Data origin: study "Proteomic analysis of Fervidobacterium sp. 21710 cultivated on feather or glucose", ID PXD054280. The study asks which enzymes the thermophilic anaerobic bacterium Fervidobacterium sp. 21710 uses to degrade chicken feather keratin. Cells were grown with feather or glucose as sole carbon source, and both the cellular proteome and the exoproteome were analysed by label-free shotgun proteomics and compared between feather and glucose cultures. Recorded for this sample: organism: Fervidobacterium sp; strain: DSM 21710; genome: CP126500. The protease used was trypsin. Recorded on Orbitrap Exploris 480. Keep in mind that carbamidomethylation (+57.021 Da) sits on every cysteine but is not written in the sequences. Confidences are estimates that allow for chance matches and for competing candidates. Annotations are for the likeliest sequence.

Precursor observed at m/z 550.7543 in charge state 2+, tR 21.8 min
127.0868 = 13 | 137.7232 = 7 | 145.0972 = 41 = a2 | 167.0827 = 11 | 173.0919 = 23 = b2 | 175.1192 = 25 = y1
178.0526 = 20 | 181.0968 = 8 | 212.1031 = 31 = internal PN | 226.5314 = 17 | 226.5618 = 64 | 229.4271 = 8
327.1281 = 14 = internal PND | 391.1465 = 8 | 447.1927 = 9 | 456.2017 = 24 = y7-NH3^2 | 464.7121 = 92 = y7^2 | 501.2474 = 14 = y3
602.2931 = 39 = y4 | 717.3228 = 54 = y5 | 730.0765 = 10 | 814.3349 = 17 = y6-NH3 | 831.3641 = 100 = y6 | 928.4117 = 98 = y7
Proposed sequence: ATPNDTYYR (confidence 99%)
Modifications: none
Elemental formula: C48H69N13O17
Monoisotopic mass: 1099.4934 Da
Precursor error: +0.6 ppm
Explained intensity: 77%
Bonds covered: 6 of 8
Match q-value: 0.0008
Precursor neutral mass: 1099.494 Da
Cleavage: one end was not made by the enzyme